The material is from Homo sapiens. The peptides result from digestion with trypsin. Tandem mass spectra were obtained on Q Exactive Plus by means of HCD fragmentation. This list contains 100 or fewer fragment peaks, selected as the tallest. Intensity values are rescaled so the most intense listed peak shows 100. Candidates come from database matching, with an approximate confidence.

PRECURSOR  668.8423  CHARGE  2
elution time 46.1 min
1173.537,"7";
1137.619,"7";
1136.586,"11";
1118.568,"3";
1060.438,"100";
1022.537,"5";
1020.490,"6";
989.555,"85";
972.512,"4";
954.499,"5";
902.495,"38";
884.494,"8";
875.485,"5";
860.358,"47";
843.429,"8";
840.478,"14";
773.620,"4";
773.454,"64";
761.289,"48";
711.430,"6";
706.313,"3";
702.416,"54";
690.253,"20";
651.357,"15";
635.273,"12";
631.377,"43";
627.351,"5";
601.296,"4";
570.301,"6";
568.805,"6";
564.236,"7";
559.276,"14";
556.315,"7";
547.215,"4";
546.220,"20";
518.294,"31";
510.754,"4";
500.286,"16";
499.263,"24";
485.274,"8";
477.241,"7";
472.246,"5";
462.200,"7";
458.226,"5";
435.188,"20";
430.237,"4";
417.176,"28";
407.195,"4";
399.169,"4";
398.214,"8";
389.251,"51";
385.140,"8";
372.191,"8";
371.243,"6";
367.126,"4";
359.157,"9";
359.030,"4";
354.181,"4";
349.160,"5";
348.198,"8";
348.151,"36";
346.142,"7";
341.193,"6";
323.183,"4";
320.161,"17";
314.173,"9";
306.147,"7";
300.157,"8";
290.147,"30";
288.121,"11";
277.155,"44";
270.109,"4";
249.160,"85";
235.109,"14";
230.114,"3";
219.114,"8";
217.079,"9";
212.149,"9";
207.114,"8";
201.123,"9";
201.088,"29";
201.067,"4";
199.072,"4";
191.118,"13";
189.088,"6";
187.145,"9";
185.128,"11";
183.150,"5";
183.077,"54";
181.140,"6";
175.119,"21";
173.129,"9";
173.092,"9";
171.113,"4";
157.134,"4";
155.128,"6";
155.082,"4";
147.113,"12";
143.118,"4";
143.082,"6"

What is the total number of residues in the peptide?
11 residues.

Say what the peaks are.
y1 at 147.113; y2 at 389.251; y3 at 518.294; y4 at 631.377; y5 at 702.416; y6 at 773.454; y7 at 902.495; y9 at 1136.586; y9(2+) at 568.805; b2 at 201.088; b3 at 348.151; b4 at 435.188; b5 at 564.236; b6 at 635.273; b7 at 706.313; y2-H2O at 371.243; y3-H2O at 500.286; y7-H2O at 884.494; y8-NH3 at 972.512; b2-H2O at 183.077; b4-H2O at 417.176; b5-H2O at 546.220; b10-NH3 at 1173.537; a2 at 173.092; a3 at 320.161; a4 at 407.195; internal-SEA-H2O at 270.109; internal-SEA at 288.121; internal-AFS at 306.147; internal-ALE at 314.173; internal-SEAA at 359.157; internal-LEK[GG] at 485.274

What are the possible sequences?
  [Acetyl]-SAFSEAALEK[GG]K, 95%
  [Acetyl]-SAFSEAALEKK[GG], 5%
Localization is not certain.

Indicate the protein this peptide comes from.
Regulation of nuclear pre-mRNA domain-containing protein 1A (RPRD1A, Q96P16), residues 2 to 12.